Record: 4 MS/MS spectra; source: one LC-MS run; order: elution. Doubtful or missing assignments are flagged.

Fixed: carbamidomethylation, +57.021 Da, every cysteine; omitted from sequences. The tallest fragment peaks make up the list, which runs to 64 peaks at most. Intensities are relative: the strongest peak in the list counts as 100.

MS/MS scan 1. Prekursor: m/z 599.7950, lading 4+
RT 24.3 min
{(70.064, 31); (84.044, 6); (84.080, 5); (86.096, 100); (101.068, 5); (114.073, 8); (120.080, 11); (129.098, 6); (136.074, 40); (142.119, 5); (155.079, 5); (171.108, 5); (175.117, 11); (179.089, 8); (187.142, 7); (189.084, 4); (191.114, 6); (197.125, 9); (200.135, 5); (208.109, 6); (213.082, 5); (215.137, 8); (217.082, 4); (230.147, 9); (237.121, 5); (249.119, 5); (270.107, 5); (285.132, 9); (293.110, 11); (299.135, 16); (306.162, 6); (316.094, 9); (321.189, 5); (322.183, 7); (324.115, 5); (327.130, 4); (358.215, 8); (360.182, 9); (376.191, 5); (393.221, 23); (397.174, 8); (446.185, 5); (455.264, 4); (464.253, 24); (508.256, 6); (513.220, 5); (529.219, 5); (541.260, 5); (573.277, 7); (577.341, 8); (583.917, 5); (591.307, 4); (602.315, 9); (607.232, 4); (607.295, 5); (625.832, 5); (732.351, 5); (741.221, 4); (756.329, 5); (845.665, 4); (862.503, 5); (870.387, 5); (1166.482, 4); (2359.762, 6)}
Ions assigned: 70.064 Imm-P | 84.044 Imm-E-H2O | 84.080 Imm-K-NH3 | 86.096 Imm-L/I | 120.080 Imm-F | 136.074 Imm-Y | 175.117 y1 | 187.142 a2 | 197.125 b2-H2O | 215.137 b2 | 230.147 internal TK | 293.110 internal YE | 299.135 internal YY-CO | 322.183 y2 | 327.130 internal YY | 360.182 b3-H2O | 376.191 y3-NH3 | 393.221 y3 | 464.253 y4 | 529.219 internal TYYT | 541.260 b4 | 577.341 y5 | 625.832 y11++
Best candidate: LTYYTPDYETKDTDILAAFR
Conf.: 0.90
Matched intensity: 61% | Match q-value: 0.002 | From protein: Ribulose bisphosphate carboxylase large chain (rbcL, A0A6H0EIT5)

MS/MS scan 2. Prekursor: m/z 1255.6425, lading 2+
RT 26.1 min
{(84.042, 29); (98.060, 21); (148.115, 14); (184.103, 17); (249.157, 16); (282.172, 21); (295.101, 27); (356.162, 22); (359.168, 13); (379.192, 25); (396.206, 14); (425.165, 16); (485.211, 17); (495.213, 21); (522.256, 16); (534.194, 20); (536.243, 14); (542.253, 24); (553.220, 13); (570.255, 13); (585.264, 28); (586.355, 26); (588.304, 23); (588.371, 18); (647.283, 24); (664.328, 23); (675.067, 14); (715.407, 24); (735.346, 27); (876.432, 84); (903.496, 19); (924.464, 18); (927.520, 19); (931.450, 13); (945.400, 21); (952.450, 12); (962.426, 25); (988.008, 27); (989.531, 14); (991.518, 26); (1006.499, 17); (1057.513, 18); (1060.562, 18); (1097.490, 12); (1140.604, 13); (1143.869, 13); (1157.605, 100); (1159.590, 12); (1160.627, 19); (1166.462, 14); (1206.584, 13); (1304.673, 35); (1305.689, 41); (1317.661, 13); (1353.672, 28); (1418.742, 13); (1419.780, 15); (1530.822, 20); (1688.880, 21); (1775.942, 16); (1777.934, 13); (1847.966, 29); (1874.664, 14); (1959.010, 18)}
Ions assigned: 249.157 a2 | 536.243 b4 | 647.283 b5-NH3 | 735.346 b6 | 876.432 y8 | 962.426 b9-H2O | 988.008 y19++ | 989.531 y9 | 1060.562 y10 | 1140.604 y11-NH3 | 1157.605 y11 | 1304.673 y12 | 1353.672 b12 | 1530.822 y14 | 1688.880 y16 | 1775.942 y17 | 1847.966 b17
Best candidate: LYQMQASGTLLFPAINVNDSVTK
Conf.: 0.90
Matched intensity: 37% | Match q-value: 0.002

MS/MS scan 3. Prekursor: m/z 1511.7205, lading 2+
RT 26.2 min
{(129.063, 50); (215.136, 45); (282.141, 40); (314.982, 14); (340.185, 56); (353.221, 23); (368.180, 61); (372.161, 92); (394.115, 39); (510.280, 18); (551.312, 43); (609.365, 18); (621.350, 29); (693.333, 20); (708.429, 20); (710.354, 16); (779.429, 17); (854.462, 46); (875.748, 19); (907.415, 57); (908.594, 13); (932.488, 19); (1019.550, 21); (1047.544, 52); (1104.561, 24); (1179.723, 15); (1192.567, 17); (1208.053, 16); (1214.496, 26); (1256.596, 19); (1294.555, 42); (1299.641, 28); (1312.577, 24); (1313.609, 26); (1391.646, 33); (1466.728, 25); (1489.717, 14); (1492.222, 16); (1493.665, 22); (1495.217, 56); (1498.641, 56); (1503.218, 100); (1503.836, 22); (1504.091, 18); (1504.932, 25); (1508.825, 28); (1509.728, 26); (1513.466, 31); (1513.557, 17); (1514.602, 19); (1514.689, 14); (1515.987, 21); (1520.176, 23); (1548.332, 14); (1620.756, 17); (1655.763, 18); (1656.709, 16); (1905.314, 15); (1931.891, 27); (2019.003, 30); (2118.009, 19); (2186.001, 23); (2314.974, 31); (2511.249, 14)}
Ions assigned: 215.136 a2 | 282.141 b3-H2O | 609.365 b6 | 708.429 b7 | 1192.567 y10 | 1503.218 parent-NH3++ | 1655.763 y15 | 1931.891 y17
Best candidate: ELGVPIVMHDYLTGGFTANTSLAHYCR
Conf.: 0.60
Alternative assignments: something else, 0.40

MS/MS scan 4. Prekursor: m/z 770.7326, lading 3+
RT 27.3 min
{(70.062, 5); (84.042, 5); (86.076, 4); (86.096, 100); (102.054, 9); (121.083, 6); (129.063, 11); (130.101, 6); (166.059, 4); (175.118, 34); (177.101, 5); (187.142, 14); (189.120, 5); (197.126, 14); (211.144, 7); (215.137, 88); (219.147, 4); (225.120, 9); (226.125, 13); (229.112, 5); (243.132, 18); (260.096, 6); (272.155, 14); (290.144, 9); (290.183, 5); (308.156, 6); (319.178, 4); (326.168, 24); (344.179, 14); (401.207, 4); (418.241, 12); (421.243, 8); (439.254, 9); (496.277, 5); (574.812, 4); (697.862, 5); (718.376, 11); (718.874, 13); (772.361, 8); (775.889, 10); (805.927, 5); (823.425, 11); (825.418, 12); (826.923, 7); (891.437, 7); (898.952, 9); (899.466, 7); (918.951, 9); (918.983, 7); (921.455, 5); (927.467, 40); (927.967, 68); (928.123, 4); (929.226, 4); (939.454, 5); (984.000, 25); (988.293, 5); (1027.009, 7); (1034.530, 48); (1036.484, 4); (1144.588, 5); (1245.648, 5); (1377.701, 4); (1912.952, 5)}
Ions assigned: 86.096 Imm-L/I | 102.054 a1 | 175.118 y1 | 215.137 a2 | 225.120 b2-H2O | 243.132 b2 | 290.144 y2 | 326.168 b3-H2O | 344.179 b3 | 401.207 y3-NH3 | 418.241 y3 | 439.254 b4-H2O | 496.277 b5-H2O | 718.376 y11++ | 718.874 y11++ isotope | 775.889 y12++ | 823.425 y6 | 825.418 y13++ | 898.952 y14++ | 918.951 y15-NH3++ | 927.467 y15++ | 927.967 y15++ isotope | 984.000 y16++ | 1034.530 y17++
Best candidate: EITLGFVDLLRDDYIEKDR
Conf.: 0.99
Matched intensity: 70% | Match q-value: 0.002 | From protein: Ribulose bisphosphate carboxylase large chain (rbcL, A0A6H0EIT5)

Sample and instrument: Proteolytic enzyme: trypsin. Run on 6540 Q-TOF LC/MS.